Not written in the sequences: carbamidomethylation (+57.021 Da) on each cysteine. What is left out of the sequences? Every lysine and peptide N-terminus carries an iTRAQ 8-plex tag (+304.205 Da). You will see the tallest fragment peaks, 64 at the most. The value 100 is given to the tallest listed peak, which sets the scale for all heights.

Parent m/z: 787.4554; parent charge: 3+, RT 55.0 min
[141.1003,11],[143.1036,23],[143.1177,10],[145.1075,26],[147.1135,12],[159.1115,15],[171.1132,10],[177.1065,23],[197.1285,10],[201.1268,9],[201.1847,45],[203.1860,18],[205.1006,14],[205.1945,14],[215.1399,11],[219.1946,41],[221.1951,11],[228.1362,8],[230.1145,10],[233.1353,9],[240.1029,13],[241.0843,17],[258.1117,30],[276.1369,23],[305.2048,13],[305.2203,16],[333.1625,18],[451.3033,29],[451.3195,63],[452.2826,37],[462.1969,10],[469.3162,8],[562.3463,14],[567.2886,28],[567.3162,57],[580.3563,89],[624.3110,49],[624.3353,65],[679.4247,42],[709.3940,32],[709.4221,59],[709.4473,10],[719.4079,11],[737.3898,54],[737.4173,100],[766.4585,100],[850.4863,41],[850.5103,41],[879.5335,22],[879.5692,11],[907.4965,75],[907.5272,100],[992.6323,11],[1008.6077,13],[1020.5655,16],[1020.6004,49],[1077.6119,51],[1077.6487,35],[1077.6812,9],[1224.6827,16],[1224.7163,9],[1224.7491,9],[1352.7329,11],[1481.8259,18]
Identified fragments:
- b6, 907.5272
- y4, 766.4585
- b4, 737.4173
- y2, 580.3563
- b3, 624.3353
- y1, 451.3195
- b2, 567.3162
- b8, 1077.6119
- b7, 1020.6004
- y3, 679.4247
- b5, 850.4863
- b1, 452.2826
- y5, 879.5335
- b9, 1224.6827
- y2-H2O, 562.3463
- y6, 1008.6077
- b10, 1352.7329
- b4-H2O, 719.4079
- GFQE internal, 462.1969
- GI internal, 171.1132
- GI-CO internal, 143.1177
Candidate peptides:
1) FDGILGLGFQEISVEK: 0.99
Formula: C95[13C]14H174N24[15N]2O31
Calculated monoisotopic mass: 2359.3249 Da
Error: +8.3 ppm
Share of listed intensity explained: 49%
Bond coverage: 15 of 15
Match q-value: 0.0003
Order not fixed by the main ion series: none

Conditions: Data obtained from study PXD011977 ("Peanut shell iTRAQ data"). Sample from Arachis hypogaea. Experimental condition: run type: fraction series; material: shell; extract: high-pH reversed-phase peptide fraction; itraq channels: mixed treatment conditions. For digestion, trypsin was used. The data come from TripleTOF 5600.